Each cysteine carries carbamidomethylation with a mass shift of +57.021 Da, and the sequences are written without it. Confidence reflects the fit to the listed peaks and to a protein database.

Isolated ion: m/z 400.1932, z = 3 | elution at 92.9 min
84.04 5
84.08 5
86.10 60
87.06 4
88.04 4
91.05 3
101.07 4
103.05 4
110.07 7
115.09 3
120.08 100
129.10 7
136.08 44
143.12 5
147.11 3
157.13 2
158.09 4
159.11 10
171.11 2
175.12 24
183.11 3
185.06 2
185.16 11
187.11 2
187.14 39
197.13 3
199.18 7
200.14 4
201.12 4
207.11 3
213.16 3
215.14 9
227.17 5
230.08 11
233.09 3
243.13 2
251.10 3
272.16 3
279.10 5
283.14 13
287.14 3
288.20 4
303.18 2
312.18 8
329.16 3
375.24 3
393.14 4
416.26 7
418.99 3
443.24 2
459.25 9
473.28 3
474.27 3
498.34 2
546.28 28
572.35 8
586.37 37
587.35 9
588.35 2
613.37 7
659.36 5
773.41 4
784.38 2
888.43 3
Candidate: FYDNISFHR - 99%
Formula: C56H75N15O15; Monoisotopic mass: 1197.5567 Da; Mass error: +0.9 ppm; Stretches of unproven order: F1-Y2
Ion assignments: imm(L/I) at 86.10, imm(N) at 87.06, imm(D) at 88.04, imm(H) at 110.07, imm(F) at 120.08, imm(Y) at 136.08, y1-NH3 at 158.09, y1 at 175.12, internal IS-H2O at 183.11, internal IS at 201.12, internal DN at 230.08, internal YD-CO at 251.10, internal YD at 279.10, a2 at 283.14, y2 at 312.18, internal YDN at 393.14, y3 at 459.25, y4 at 546.28, y5 at 659.36, y6 at 773.41, y7 at 888.43

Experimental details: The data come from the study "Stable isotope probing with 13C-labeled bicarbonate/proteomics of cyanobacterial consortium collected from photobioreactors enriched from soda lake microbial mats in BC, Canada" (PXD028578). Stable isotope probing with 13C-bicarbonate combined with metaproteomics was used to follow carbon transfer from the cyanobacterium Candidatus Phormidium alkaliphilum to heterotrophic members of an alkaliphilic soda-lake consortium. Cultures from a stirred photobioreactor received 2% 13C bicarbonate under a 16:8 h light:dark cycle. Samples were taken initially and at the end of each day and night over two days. Protease: trypsin. Spectra from Q Exactive, fragmentation method HCD.